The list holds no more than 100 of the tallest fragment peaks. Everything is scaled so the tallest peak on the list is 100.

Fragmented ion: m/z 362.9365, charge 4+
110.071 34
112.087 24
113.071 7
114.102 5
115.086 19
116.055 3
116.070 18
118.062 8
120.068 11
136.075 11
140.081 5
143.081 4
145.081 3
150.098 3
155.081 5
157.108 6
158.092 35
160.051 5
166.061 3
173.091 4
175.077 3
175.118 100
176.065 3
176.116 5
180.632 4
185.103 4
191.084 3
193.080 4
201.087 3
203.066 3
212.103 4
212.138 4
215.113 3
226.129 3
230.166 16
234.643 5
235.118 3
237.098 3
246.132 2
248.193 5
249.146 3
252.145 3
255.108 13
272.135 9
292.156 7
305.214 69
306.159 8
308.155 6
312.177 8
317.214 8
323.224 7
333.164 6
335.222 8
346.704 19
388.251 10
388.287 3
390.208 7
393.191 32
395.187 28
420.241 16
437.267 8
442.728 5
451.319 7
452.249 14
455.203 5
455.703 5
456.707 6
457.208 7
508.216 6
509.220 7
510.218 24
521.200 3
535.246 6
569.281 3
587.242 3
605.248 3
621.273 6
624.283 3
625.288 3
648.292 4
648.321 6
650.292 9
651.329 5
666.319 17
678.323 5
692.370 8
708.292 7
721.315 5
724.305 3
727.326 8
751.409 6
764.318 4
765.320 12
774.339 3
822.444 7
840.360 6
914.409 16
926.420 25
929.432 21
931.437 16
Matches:
* [+304.2071]-M[+15.9949]VAEDDRHR	0.98
Share of listed intensity explained: 32%
Bonds covered: 5 of 8
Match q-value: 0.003
Protein: Protein MON2 homolog (Mon2, Q80TL7)
Protein positions: 180-188
Organism: Mus musculus
Fragment assignments: {"y1": 175.12, "cleaved tag": 305.21, "y1-NH3": 158.09, "Imm-H": 110.07, "Imm-R-NH3": 112.09, "b1": 452.25, "y2": 312.18, "y4++": 292.16, "y8+++": 333.16, "y1-H2O": 157.11, "y3++": 234.64, "y3-NH3++": 226.13, "b7++": 569.28}

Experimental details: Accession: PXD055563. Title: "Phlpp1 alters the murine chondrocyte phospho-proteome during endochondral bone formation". Taxon: Mus musculus. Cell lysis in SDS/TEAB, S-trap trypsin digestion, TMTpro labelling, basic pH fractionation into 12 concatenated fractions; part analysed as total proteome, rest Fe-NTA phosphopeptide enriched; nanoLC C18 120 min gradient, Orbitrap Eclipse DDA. Sample conditions: material: chondrocytes; extract: total protein (unenriched); fraction: 11. Digestion was done with trypsin.